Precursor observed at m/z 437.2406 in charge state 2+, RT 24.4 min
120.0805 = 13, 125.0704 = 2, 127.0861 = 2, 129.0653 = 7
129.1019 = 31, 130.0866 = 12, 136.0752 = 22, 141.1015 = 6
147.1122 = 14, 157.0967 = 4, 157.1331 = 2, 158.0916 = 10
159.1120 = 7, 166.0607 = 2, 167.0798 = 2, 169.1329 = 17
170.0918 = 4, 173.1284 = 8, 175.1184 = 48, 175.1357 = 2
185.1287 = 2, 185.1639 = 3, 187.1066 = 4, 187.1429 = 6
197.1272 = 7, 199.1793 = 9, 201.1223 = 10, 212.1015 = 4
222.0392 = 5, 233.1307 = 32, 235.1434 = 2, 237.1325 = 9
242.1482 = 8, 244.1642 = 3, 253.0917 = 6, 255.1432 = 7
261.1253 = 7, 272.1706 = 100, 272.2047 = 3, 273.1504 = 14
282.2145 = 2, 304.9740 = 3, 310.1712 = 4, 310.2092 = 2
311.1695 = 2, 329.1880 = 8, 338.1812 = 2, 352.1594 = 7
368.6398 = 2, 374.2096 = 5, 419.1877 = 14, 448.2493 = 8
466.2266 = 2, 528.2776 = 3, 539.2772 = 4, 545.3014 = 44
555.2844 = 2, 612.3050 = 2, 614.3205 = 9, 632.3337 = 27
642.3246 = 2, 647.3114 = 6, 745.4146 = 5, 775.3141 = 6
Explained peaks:
m/z 129.0653: b2
m/z 158.0916: y1-NH3
m/z 175.1184: y1
m/z 242.1482: b3
m/z 311.1695: b4-H2O
m/z 448.2493: y4
m/z 528.2776: y5-NH3
m/z 545.3014: y5
m/z 614.3205: y6-H2O
m/z 632.3337: y6
m/z 745.4146: y7
Sequences that fit:
1. GALSPSSVR, 99%
Elemental formula: C36H64N12O13 | Precursor mass error: -5.6 ppm | Explained intensity: 27% | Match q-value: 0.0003 | From protein: Uncharacterized protein (8030474K03Rik, Q8BZY1) | Protein positions: 202-210 | Taxon: Mus musculus | Neutral mass: 872.467 Da

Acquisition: The sample comes from Mus musculus. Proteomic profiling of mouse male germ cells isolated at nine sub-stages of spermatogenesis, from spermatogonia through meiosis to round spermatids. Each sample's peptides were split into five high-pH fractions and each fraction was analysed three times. Experimental condition: material: male germ cells; fraction: fraction 2. Protein cleavage by trypsin. Instrument: Q Exactive HF, HCD.